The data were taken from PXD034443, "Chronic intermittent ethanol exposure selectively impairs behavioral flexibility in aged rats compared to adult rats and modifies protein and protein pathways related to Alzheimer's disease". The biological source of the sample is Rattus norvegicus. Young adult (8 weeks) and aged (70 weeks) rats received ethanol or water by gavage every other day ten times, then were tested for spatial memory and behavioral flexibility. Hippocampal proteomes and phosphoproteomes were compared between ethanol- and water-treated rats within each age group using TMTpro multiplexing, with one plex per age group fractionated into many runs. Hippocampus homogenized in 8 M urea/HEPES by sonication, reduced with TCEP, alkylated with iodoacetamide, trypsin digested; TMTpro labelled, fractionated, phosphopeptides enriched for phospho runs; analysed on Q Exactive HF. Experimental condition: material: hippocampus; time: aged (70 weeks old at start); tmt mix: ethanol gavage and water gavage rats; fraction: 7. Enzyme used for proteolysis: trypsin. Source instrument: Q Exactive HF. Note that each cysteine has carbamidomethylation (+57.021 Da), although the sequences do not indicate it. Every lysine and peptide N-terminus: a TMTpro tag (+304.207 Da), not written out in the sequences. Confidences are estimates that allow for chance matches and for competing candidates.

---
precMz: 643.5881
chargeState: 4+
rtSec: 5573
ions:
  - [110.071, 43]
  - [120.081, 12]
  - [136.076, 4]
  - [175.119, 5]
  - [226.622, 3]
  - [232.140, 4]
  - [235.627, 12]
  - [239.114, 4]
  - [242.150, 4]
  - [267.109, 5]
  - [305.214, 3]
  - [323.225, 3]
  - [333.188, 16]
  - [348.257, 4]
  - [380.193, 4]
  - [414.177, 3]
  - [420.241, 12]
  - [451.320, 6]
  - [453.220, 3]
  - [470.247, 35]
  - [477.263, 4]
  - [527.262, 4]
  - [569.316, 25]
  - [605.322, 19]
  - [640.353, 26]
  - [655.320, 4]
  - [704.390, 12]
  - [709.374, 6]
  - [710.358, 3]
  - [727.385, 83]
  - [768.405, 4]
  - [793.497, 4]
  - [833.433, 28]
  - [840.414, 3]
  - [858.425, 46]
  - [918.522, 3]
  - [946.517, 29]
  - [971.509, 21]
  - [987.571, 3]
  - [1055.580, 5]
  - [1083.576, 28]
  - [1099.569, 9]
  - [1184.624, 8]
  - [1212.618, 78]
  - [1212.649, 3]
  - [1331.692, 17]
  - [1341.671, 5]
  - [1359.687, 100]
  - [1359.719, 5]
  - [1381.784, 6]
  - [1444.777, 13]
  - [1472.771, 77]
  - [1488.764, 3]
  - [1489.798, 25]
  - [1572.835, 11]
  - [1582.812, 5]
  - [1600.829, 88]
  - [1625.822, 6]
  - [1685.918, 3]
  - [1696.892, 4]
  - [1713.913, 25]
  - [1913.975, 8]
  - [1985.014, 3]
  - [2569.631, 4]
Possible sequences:
- N[+0.9840]GQVELHEFLQLMSAVHTGR - 99%
Modified residues: deamidation on N1 | Theoretical neutral mass: 2570.3236 Da | Error: -0.1 ppm | Share of listed intensity explained: 94% | Protein match: Glycerol-3-phosphate dehydrogenase, mitochondrial (Gpd2, P35571) | Protein positions: 676-695 | Protein's organism: Rattus norvegicus
Fragment assignments: 175.119 y1, 232.140 y2, 333.188 y3, 470.247 y4, 235.627 y4²⁺, 569.316 y5, 640.353 y6, 727.385 y7, 858.425 y8, 971.509 y9, 1099.569 y10, 1212.649 y11, 1359.719 y12, 1488.764 y13, 1625.822 y14, 420.241 b1, 477.263 b2, 605.322 b3, 704.390 b4, 833.433 b5, 946.517 b6, 1083.576 b7, 1212.618 b8, 1359.687 b9, 1472.771 b10, 1600.829 b11, 1713.913 b12, 453.220 y4-NH3, 226.622 y4-H2O²⁺, 709.374 y7-H2O, 710.358 y7-NH3, 840.414 y8-H2O, 1341.671 b9-H2O, 1582.812 b11-H2O, 1696.892 b12-NH3, 1913.975 b14-H2O, 1985.014 b15-H2O, 918.522 a6, 1055.580 a7, 1184.624 a8, 1331.692 a9, 1444.777 a10, 1572.835 a11, 1685.918 a12, 239.114 int HT, 242.150 int LQ, 267.109 int HE, 380.193 int ELH, 414.177 int HEF, 527.262 int LHEF, 110.071 imm H, 120.081 imm F, 305.214 whole tag